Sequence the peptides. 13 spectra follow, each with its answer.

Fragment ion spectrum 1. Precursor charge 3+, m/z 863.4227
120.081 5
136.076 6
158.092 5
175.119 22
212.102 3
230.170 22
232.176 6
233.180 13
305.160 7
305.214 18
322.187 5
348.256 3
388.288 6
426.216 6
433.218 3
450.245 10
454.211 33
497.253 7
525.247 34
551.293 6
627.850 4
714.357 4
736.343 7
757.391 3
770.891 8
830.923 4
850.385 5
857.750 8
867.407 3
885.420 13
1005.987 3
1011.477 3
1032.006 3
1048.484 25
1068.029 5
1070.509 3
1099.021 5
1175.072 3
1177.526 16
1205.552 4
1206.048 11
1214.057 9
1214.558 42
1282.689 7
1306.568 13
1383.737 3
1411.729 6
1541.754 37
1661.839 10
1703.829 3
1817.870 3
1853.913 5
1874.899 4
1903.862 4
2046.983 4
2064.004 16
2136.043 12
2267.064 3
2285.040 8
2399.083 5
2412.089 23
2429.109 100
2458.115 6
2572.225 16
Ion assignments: imm. F at 120.081, imm. Y at 136.076, y1-NH3 at 158.092, y1 at 175.119, PN internal at 212.102, y2-NH3 at 305.160, intact tag at 305.214, y2 at 322.187, a1 at 426.216, y4-NH3 at 433.218, y4 at 450.245, b1 at 454.211, a2 at 497.253, b2 at 525.247, y5 at 551.293, y6 at 714.357, b4 at 736.343, b8²⁺ at 770.891, b5 at 850.385, p-NH3³⁺ at 857.750, y8-H2O at 867.407, y8 at 885.420, y9 at 1048.484, y16²⁺ at 1068.029, y10 at 1177.526, b6 at 1282.689, y11 at 1306.568, a7 at 1383.737, b7 at 1411.729, b9 at 1703.829, b10 at 1817.870, b11 at 1874.899, y15-NH3 at 2046.983, y15 at 2064.004, b15 at 2267.064
Peptide: [+304.2071]-C[+45.9877]APNNK[+304.2071]EEYNGYTGAFR, 90%

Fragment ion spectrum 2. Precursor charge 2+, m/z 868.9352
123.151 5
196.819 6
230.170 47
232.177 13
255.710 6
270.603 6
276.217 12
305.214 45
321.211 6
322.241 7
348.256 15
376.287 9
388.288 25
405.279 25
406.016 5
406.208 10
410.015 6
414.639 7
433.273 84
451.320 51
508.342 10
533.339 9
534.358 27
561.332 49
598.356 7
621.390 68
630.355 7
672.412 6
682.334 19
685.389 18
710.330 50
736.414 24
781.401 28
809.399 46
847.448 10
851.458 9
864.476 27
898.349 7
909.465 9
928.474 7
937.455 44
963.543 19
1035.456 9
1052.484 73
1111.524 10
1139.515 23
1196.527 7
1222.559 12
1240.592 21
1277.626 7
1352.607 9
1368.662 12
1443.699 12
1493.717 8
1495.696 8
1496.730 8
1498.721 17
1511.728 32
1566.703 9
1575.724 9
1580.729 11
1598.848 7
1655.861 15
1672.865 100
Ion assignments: intact tag at 305.214, a1 at 405.279, b1 at 433.273, y1 at 451.320, a2 at 533.339, y2-CH4SO at 534.358, b2 at 561.332, y2 at 598.356, y3-CH4SO at 621.390, a3 at 682.334, y3 at 685.389, b3 at 710.330, y4-CH4SO at 736.414, a4 at 781.401, b4 at 809.399, y5-CH4SO at 864.476, a5 at 909.465, y5 at 928.474, b5 at 937.455, y6-CH4SO at 963.543, b6-NH3 at 1035.456, b6 at 1052.484, a7 at 1111.524, b7 at 1139.515, b8-CH4SO at 1222.559
Peptide: [+304.2071]-QQC[+45.9877]VQDSM[+15.9949]K[+304.2071], 90%
Protein's organism: Mus musculus

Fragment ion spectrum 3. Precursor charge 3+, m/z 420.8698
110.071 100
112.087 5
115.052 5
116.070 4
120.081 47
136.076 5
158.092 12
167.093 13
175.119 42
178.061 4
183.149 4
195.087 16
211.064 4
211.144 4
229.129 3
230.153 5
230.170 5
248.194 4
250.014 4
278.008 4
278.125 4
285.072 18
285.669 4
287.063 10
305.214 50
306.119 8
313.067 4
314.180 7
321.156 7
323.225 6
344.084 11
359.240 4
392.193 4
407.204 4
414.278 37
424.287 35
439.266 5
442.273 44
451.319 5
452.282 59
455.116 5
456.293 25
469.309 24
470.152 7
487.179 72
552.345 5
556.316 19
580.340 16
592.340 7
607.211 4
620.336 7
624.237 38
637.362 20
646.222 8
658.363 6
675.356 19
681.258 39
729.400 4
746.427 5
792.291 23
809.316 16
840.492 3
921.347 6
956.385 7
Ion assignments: imm. H at 110.071, imm. R-NH3 at 112.087, imm. F at 120.081, imm. Y at 136.076, y1-NH3 at 158.092, GH-CO internal at 167.093, y1 at 175.119, GH internal at 195.087, C[+45.9877]Y-CO internal at 285.072, HC[+45.9877] internal at 287.063, intact tag at 305.214, C[+45.9877]Y internal at 313.067, y2-NH3 at 321.156, GHC[+45.9877] internal at 344.084, a1 at 424.287, b1 at 452.282, y3-NH3 at 470.152, y3 at 487.179, a2 at 552.345, b2 at 580.340, y4-NH3 at 607.211, b3-NH3 at 620.336, y4 at 624.237, b3 at 637.362, y5 at 681.258, y6-NH3 at 792.291, y6 at 809.316
Peptide: [+304.2071]-FQGHC[+45.9877]YR, 90%

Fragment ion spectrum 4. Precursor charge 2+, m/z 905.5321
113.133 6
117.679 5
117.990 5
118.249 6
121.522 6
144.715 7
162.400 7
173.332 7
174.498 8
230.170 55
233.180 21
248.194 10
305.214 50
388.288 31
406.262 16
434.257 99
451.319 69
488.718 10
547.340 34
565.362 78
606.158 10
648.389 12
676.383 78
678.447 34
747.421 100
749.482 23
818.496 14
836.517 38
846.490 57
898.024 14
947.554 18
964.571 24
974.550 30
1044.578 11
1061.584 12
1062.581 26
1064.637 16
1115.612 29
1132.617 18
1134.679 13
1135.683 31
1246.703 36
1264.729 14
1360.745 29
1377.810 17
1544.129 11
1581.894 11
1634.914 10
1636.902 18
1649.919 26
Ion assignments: intact tag at 305.214, a1 at 406.262, b1 at 434.257, y1 at 451.319, b2 at 547.340, y2 at 565.362, a3 at 648.389, b3 at 676.383, y3 at 678.447, b4 at 747.421, y4 at 749.482, a5 at 818.496, y5 at 836.517, b5 at 846.490, y6-NH3 at 947.554, y6 at 964.571, b6 at 974.550, b7 at 1061.584, b8 at 1132.617, y8 at 1134.679, y9-NH3 at 1246.703
Peptide: [+304.2071]-ELEAVQSAINK[+304.2071], 99%
Monoisotopic mass: 1809.0493 Da | Mass error: +0.2 ppm | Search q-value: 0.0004 | Protein's organism: Mus musculus | Stretches of unproven order: none

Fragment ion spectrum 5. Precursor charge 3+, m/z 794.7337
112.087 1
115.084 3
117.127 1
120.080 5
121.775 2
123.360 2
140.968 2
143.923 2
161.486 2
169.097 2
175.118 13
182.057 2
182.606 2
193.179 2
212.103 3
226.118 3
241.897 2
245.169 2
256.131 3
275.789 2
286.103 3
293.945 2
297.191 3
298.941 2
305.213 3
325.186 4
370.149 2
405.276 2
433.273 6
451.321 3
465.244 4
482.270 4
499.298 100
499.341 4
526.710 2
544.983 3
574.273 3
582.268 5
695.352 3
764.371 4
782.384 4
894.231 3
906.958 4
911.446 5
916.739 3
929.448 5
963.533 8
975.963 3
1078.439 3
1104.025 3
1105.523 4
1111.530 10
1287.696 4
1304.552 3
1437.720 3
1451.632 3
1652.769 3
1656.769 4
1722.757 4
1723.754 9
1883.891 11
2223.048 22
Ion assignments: imm. R-NH3 at 112.087, imm. F at 120.080, PA internal at 169.097, y1 at 175.118, PN internal at 212.103, PAG internal at 226.118, intact tag at 305.213, PNI internal at 325.186, a1 at 405.276, b1 at 433.273, y4-NH3 at 482.270, y4 at 499.298, b2 at 582.268, b3 at 695.352, b4-H2O at 764.371, b4 at 782.384, b5-H2O at 911.446, b5 at 929.448, y8-NH3 at 963.533, b6 at 1078.439, b14 at 1883.891
Peptide: [+304.2071]-QC[+45.9877]LSFC[+45.9877]PAGVPIRDPNIR, 90%
Protein's organism: Mus musculus

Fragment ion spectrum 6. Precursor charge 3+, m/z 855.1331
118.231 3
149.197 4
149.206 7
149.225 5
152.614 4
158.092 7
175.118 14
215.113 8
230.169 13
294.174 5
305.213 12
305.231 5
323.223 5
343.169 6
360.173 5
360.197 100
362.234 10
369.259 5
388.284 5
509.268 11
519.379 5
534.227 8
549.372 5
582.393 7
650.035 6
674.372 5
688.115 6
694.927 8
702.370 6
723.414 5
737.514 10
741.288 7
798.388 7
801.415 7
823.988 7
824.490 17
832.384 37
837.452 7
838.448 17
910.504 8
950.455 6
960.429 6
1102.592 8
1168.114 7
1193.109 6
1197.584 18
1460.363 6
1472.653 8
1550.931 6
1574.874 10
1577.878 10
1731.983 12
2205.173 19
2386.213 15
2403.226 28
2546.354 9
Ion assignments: y1-NH3 at 158.092, y1 at 175.118, y2-NH3 at 215.113, intact tag at 305.213, y4-NH3 at 343.169, y4 at 360.197, b1²⁺ at 369.259, b1 at 737.514, y9 at 832.384, b16²⁺ at 1102.592, y16 at 1472.653, b11 at 1731.983
Peptide: [+304.2071]-K[+304.2071]PTRPAAASQDSQAADGAGR, 90%
Monoisotopic mass: 2562.3760 Da | Mass error: +0.6 ppm | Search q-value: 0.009 | Protein's organism: Mus musculus | Stretches of unproven order: P2-R4, P5-D11, S12-D16, G17-G19

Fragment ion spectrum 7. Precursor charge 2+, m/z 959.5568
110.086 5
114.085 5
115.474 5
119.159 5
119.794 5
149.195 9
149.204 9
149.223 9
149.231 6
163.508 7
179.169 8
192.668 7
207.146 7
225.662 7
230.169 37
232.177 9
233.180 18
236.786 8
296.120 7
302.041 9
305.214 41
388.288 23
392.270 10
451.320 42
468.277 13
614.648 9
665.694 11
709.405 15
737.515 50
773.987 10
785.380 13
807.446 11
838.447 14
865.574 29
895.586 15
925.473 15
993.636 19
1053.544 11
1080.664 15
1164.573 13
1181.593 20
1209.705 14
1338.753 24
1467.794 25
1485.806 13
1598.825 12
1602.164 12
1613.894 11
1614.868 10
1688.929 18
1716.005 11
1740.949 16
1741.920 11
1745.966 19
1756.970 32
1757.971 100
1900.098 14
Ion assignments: intact tag at 305.214, y1 at 451.320, y3 at 709.405, b1 at 737.515, y4 at 838.447, b2 at 865.574, y5 at 925.473, b3 at 993.636, y6 at 1053.544, b4 at 1080.664, y7-NH3 at 1164.573, y7 at 1181.593, b5 at 1209.705, b6 at 1338.753, b7 at 1467.794
Peptide: [+304.2071]-K[+304.2071]QQSEEEK[+304.2071], 99%
Monoisotopic mass: 1917.0989 Da | Mass error: +0.1 ppm | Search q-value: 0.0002 | Protein's organism: Mus musculus | Stretches of unproven order: none

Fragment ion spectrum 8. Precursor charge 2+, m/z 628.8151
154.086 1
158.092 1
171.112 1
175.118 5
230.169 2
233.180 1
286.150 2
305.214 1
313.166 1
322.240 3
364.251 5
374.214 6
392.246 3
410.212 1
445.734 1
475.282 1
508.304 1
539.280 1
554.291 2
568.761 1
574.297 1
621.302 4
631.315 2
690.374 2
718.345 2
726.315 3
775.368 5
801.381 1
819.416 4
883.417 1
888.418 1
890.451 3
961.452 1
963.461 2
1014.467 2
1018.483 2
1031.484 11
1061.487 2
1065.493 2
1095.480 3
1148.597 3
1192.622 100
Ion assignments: y1-NH3 at 158.092, y1 at 175.118, y2-NH3 at 286.150, intact tag at 305.214, a1 at 364.251, y3 at 374.214, b1 at 392.246, b2-CH4SO at 475.282, b2 at 539.280, y5 at 631.315, b4-CH4SO at 690.374, y6 at 718.345, y7-CH4SO at 801.381, b5-CH4SO at 819.416, b5 at 883.417, b6-CH4SO at 890.451, b7-NH3 at 1065.493
Peptide: [+304.2071]-SM[+15.9949]SQEAQR, 99%
Monoisotopic mass: 1255.6151 Da | Mass error: +0.4 ppm | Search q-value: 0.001 | Stretches of unproven order: Q4-E5, A6-Q7

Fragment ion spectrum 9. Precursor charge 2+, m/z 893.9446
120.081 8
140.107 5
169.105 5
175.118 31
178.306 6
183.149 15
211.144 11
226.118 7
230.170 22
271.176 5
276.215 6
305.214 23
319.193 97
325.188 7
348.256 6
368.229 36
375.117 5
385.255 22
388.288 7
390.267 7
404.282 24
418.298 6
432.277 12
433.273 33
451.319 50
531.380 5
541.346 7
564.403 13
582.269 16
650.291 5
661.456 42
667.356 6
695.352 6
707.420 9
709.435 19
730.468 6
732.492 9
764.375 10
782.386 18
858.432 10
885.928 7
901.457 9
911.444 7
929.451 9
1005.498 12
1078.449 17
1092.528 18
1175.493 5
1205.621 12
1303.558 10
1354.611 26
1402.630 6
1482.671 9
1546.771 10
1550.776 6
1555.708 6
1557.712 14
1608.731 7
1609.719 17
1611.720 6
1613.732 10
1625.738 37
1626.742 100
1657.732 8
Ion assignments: imm. F at 120.081, y1 at 175.118, PAG internal at 226.118, y2-NH3 at 271.176, intact tag at 305.214, PAGV internal at 325.188, y3-NH3 at 368.229, C[+45.9877]PAG internal at 375.117, y3 at 385.255, b1 at 433.273, y5 at 541.346, b2 at 582.269, a3 at 667.356, b3 at 695.352, y7 at 709.435, b4-H2O at 764.375, b4 at 782.386, y8 at 858.432, a5 at 901.457, b5-H2O at 911.444, b5 at 929.451, y9 at 1005.498, b6 at 1078.449, y10 at 1092.528, b7 at 1175.493, y11 at 1205.621, b9 at 1303.558, y12 at 1354.611, b10 at 1402.630
Peptide: [+304.2071]-QC[+45.9877]LSFC[+45.9877]PAGVPIR, 90%
Protein's organism: Mus musculus

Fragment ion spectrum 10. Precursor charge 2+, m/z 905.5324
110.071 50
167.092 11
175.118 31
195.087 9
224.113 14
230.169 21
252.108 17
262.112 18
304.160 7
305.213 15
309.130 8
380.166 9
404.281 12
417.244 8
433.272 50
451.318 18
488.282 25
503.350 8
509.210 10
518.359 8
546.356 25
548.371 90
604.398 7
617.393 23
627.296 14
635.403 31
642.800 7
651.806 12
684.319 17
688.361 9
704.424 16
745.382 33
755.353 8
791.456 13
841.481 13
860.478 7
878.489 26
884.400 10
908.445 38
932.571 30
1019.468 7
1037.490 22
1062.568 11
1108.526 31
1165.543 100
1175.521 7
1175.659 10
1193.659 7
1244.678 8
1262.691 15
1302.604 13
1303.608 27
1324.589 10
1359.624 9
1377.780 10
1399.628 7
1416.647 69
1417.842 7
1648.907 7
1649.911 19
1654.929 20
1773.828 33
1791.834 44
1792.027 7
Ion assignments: intact tag at 305.213, b1 at 433.272, y1 at 451.318, a2 at 518.359, b2 at 546.356, y2 at 548.371, b3 at 617.393, y3 at 635.403, b4 at 704.424, b5 at 791.456, b6-H2O at 860.478, b6 at 878.489, y6 at 932.571, b8 at 1062.568, b9 at 1175.659, y9 at 1193.659, b10-H2O at 1244.678, b10 at 1262.691, y11 at 1377.780
Peptide: [+304.2071]-QIASSSPSLSPK[+304.2071], 99%
Monoisotopic mass: 1809.0493 Da | Mass error: +0.5 ppm | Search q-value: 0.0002 | Protein's organism: Mus musculus | Stretches of unproven order: P7-S8

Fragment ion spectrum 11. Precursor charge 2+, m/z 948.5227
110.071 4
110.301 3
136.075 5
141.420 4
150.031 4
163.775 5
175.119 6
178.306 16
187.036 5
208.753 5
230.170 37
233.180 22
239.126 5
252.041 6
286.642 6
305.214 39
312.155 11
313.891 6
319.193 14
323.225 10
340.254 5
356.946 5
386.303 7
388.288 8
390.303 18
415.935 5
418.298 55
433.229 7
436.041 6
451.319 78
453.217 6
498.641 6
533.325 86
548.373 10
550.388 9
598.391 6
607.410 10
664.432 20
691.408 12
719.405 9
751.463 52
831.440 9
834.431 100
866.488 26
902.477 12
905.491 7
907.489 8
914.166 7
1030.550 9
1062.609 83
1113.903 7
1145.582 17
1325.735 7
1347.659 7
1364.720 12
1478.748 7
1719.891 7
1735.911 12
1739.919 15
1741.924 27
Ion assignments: intact tag at 305.214, DPV internal at 312.155, a1 at 390.303, b1 at 418.298, y1 at 451.319, b2 at 533.325, y2 at 550.388, y3 at 607.410, y4 at 664.432, a3 at 691.408, b3 at 719.405, y5 at 751.463, b4 at 834.431, y6 at 866.488, b6 at 1030.550, y8 at 1062.609, b7 at 1145.582, y11 at 1478.748
Peptide: [+304.2071]-LDWDPVDSGGVK[+304.2071], 99%
Monoisotopic mass: 1895.0286 Da | Mass error: +1.2 ppm | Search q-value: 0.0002 | Protein's organism: Mus musculus | Stretches of unproven order: P5-V6

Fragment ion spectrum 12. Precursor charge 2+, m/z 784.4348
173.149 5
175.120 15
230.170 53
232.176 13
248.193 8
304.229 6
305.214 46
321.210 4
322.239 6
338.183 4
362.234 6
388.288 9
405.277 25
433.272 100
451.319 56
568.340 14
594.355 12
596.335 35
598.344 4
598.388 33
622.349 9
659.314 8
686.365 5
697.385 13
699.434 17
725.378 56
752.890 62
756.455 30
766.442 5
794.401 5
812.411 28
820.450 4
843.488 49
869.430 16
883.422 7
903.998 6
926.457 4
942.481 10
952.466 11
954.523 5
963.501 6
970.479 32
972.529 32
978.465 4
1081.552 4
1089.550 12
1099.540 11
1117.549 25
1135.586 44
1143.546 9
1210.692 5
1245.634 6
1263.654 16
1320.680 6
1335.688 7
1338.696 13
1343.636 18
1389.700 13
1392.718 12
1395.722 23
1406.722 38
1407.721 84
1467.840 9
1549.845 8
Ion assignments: intact tag at 305.214, a1 at 405.277, b1 at 433.272, y1 at 451.319, a2 at 568.340, b2 at 596.335, y2 at 598.388, a3 at 697.385, y3 at 699.434, b3 at 725.378, y4 at 756.455, b4-H2O at 794.401, b4 at 812.411, y5 at 843.488, b5 at 869.430, a6 at 942.481, b6-H2O at 952.466, y6-H2O at 954.523, b6 at 970.479, y6 at 972.529, a7 at 1089.550, b7-H2O at 1099.540, b7 at 1117.549, y7 at 1135.586
Peptide: [+304.2071]-QYESGTFK[+304.2071], 99%
Monoisotopic mass: 1566.8539 Da | Mass error: +0.7 ppm | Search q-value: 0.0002 | Protein's organism: Mus musculus | Stretches of unproven order: none

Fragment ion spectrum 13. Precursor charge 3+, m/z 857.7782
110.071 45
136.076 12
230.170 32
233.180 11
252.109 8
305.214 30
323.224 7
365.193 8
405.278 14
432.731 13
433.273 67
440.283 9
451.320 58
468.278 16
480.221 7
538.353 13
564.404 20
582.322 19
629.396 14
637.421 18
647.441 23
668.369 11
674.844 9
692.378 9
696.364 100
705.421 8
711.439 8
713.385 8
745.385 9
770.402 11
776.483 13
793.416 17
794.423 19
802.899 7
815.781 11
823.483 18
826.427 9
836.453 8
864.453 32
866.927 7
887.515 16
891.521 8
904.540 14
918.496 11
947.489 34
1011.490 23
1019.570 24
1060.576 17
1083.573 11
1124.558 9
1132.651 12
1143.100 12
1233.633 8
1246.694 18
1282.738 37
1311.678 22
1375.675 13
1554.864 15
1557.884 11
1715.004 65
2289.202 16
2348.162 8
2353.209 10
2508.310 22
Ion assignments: imm. H at 110.071, imm. Y at 136.076, intact tag at 305.214, LHN internal at 365.193, a1 at 440.283, y1 at 451.320, b1 at 468.278, HNID internal at 480.221, y2 at 564.404, b2 at 582.322, y3-CH4SO at 647.441, a3 at 668.369, b3 at 696.364, y3 at 711.439, y4-CH4SO at 776.483, b4 at 793.416, a5 at 836.453, b5 at 864.453, y5-CH4SO at 904.540, b6-CH4SO at 947.489, b6 at 1011.490, y6-CH4SO at 1019.570, b7-CH4SO at 1060.576, y6 at 1083.573, y7-CH4SO at 1132.651, y8-CH4SO at 1246.694, b9-CH4SO at 1311.678, b9 at 1375.675
Peptide: [+304.2071]-YNNPAM[+15.9949]LHNIDQEM[+15.9949]LK[+304.2071], 99%
Monoisotopic mass: 2570.3118 Da | Mass error: +0.4 ppm | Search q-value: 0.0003 | Protein's organism: Mus musculus | Stretches of unproven order: L7-N9, D11-E13

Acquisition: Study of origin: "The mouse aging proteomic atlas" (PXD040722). Sample species: Mus musculus. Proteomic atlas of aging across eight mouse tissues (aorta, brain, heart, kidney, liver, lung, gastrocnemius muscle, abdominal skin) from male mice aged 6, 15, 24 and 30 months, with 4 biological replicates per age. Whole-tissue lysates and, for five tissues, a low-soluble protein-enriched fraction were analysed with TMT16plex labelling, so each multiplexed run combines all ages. Proteolysis was carried out with trypsin. What were the spectra measured on? Orbitrap Fusion Lumos.